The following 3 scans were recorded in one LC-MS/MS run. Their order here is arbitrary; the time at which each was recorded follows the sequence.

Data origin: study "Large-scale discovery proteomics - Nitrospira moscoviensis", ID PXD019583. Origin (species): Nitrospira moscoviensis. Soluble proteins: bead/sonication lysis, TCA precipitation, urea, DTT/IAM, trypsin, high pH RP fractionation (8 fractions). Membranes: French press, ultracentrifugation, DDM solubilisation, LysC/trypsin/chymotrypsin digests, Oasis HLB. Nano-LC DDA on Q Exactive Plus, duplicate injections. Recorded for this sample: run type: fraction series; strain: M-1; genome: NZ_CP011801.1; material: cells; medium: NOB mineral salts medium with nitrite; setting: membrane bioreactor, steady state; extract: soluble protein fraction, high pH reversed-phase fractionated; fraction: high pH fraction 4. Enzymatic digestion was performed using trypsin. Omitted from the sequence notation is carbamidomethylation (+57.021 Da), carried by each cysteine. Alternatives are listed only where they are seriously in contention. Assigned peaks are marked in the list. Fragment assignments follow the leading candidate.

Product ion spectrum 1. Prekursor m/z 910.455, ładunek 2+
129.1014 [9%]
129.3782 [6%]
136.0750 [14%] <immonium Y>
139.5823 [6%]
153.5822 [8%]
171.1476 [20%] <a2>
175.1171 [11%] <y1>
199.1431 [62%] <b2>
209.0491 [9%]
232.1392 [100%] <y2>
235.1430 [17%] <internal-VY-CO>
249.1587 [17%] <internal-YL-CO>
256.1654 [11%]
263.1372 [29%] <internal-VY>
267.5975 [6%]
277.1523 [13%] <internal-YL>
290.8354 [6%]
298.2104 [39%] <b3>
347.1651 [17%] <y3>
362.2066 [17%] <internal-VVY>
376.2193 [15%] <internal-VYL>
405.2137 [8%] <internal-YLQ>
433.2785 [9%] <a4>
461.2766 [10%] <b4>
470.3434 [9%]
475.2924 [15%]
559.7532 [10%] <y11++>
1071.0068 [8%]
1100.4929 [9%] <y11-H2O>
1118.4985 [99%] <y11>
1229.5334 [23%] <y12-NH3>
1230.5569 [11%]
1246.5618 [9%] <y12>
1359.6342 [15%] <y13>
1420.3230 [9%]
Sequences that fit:
  VVVYLQPTSGAEQTN[+0.9840]GR, probability 0.99
Recorded at 49.7 min

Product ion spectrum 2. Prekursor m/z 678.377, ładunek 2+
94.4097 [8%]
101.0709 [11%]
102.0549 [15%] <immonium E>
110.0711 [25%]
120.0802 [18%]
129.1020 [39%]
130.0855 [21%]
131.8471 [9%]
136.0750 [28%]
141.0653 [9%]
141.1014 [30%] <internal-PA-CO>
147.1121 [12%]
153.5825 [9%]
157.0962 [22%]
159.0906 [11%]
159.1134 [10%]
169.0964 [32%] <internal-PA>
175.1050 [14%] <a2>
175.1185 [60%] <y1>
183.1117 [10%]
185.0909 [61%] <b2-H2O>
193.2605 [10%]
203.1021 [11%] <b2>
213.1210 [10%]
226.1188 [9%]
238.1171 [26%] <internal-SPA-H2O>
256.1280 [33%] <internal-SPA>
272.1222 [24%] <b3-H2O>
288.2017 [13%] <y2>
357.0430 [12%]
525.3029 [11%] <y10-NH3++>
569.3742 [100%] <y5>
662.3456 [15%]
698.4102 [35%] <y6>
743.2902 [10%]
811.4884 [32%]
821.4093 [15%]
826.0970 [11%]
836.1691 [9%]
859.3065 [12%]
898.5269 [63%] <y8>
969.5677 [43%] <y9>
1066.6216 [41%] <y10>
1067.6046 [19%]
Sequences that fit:
  TTSPASLEPAILR, probability 0.99
Recorded at 61.3 min

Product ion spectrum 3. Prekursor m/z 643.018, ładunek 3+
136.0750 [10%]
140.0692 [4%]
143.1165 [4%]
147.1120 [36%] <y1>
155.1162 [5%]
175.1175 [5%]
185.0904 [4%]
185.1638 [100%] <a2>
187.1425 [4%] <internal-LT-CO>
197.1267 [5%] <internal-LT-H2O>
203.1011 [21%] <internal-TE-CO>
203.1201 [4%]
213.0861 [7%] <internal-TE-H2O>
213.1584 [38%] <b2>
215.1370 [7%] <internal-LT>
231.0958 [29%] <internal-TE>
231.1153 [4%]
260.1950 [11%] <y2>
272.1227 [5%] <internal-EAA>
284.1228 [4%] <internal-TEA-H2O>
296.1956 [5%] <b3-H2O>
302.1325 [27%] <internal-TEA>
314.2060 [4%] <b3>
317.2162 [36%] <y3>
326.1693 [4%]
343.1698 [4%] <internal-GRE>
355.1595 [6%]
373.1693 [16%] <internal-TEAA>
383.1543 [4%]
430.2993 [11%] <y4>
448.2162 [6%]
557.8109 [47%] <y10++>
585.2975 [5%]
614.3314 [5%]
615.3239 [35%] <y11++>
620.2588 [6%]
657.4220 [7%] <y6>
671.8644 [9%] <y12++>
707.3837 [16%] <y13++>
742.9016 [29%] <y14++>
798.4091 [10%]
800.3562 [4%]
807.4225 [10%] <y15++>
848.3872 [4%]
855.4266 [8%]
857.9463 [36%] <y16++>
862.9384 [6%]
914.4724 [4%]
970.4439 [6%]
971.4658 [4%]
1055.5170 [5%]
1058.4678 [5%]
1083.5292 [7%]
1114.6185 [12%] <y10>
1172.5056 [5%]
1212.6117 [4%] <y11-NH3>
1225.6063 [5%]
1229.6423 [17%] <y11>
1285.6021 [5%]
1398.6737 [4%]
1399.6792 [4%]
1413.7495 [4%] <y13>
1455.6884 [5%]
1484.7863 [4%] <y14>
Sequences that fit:
  VLTEAAIN[+0.9840]GREDNLLGLK, probability 0.99
Recorded at 71.1 min